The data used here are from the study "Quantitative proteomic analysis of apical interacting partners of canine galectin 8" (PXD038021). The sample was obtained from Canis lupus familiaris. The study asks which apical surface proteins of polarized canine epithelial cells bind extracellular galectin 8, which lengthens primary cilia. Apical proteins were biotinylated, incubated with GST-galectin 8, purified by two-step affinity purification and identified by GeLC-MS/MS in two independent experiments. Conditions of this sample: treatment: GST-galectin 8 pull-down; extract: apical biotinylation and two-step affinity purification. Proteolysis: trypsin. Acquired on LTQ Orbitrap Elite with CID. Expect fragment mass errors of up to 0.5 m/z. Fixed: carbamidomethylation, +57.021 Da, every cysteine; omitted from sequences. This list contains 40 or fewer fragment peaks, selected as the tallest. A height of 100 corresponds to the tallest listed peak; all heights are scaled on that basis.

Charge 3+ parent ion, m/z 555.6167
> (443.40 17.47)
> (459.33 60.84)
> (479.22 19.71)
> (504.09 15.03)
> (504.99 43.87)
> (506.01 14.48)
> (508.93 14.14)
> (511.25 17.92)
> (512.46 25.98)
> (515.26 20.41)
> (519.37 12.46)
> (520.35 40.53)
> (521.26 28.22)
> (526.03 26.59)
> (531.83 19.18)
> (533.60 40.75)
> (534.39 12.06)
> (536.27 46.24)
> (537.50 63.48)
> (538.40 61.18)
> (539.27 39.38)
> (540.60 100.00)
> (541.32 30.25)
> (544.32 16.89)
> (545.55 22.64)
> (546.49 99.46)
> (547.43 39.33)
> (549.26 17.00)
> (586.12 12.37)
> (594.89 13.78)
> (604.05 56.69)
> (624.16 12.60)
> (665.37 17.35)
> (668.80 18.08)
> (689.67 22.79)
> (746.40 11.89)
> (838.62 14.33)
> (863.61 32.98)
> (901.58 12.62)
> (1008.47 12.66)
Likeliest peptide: AHAAEGQVEDVVGNLR - very likely
Monoisotopic mass: 1663.8278 Da; Bonds covered: 5 of 15; Protein: Laminin subunit beta-3 (LAMB3, A0A8C0SZC7); Residues: 973-988; Taxon: Canis lupus
Fragment annotation:
ion	m/z
y4	459.33
y8	901.58
b7	665.37
b10	1008.47
b10^2	504.99
b12^2	604.05
b14^2	689.67
b12-H2O^2	594.89